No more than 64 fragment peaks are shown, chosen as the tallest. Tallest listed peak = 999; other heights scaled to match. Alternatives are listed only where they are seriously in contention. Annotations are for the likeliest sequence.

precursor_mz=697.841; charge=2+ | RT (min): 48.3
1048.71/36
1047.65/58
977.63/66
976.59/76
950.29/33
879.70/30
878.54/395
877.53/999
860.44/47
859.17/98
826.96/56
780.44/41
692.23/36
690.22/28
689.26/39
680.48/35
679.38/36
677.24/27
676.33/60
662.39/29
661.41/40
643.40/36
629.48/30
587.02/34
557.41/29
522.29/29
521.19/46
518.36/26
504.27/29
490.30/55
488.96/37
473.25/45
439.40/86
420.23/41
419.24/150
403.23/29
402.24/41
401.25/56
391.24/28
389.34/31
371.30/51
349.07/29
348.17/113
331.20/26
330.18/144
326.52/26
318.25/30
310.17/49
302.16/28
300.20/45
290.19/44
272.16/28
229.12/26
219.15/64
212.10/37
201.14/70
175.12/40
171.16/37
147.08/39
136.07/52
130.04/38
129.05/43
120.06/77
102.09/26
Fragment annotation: y1 +R = 175.12, y6 = 679.38, y7 +T = 780.44, y8 +P = 877.53, y8 2+ = 439.40, y9 +V = 976.59, y10 +A = 1047.65, b2 +EA = 201.14, b3 +F = 348.17, b4 +A = 419.24, b5 +V = 518.36, y6-H2O = 661.41, y8-NH3 = 860.44, b3-H2O = 330.18, b4-H2O = 401.25, a1 = 102.09, a4 = 391.24, a5 = 490.30, imm(F) = 120.06, b4 iso1 = 420.23, y8 iso1 = 878.54, y10 iso1 = 1048.71
Sequences that fit: {"EAFAVPTSC[Carbamidomethyl]VASR": "99%"}
Elemental formula: C59H95N17O20S | Theoretical neutral mass: 1393.6660 Da | Intensity explained: 62% | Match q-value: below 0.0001 | From protein: Transmembrane protein (TGME49_217530, S8EN88) | Residues: 386-398 | Species: Toxoplasma gondii | Measured neutral mass: 1393.667 Da | Order not fixed by the main ion series: E1-A2, S8-S12

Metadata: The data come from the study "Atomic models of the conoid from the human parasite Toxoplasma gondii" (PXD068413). The biological source of the sample is Toxoplasma gondii. Proteins were subjected to digestion with trypsin. Analysis was carried out on Orbitrap Eclipse. Fragment masses are of low resolution, good to about 0.5 m/z.